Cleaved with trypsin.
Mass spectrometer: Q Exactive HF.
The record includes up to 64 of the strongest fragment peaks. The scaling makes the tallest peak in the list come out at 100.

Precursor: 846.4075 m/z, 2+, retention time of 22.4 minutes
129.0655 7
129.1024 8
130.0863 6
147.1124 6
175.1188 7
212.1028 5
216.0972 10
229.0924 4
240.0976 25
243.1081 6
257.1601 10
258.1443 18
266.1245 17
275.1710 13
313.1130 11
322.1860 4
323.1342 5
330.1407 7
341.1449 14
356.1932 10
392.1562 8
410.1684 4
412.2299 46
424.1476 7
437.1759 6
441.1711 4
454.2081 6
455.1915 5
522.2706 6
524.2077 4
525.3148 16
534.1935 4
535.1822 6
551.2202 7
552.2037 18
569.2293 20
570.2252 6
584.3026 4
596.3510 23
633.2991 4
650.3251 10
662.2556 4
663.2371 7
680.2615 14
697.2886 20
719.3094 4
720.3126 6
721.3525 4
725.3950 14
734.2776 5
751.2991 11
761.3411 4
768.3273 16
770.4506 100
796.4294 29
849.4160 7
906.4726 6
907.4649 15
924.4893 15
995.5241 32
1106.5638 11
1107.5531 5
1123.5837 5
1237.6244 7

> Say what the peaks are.
129.1024 y1-18; 130.0863 y1-17; 147.1124 y1; 212.1028 a2; 216.0972 internal TN; 229.0924 internal NN; 240.0976 b2; 243.1081 internal NQ; 257.1601 y2-18; 258.1443 y2-17; 266.1245 internal HQ; 275.1710 y2; 322.1860 internal ALH; 323.1342 b3-18; 330.1407 internal TNN; 341.1449 b3; 412.2299 y3; 437.1759 b4-18; 455.1915 b4; 525.3148 y4; 551.2202 b5-18; 552.2037 b5-17; 569.2293 b5; 596.3510 y5; 680.2615 b6-17; 697.2886 b6; 725.3950 y6; 751.2991 b7-17; 768.3273 b7; 796.4294 y7; 906.4726 y8-18; 907.4649 y8-17; 924.4893 y8; 995.5241 y9; 1106.5638 y10-17; 1123.5837 y10; 1237.6244 y11

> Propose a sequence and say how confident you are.
[-17.0265]-QQTNNQAQAEALHQK - 0.99

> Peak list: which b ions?
b2, b3, b4, b5, b6 and b7.

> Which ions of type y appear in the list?
y1, y2, y3, y4, y5, y6, y7, y8, y9, y10 and y11.